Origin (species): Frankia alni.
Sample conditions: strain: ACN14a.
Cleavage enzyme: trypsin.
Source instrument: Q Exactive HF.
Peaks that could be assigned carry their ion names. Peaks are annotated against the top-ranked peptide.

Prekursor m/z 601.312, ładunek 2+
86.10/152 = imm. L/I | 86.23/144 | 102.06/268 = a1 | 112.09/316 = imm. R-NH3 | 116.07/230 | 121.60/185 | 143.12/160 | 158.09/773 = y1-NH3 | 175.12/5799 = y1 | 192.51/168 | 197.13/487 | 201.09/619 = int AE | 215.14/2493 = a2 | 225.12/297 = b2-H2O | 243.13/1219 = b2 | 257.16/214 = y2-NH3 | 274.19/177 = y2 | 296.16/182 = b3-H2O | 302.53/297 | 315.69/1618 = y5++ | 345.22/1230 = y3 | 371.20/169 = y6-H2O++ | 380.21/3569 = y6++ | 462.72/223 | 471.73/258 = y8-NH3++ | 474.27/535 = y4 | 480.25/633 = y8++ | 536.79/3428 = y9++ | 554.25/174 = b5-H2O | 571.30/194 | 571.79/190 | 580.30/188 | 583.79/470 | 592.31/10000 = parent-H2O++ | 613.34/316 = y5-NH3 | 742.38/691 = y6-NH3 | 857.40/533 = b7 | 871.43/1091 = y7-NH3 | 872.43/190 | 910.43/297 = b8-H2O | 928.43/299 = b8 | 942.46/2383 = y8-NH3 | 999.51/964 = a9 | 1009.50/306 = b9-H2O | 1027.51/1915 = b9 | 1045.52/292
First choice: ELAEEREAVR (prob. 0.99)
Matched intensity: 93%; Cleavages seen: 8 of 9; Protein match: Malate dehydrogenase (mdh, Q0RE66); Protein positions: 315-324; Species: Frankia alni; Order taken from the database: A3-E4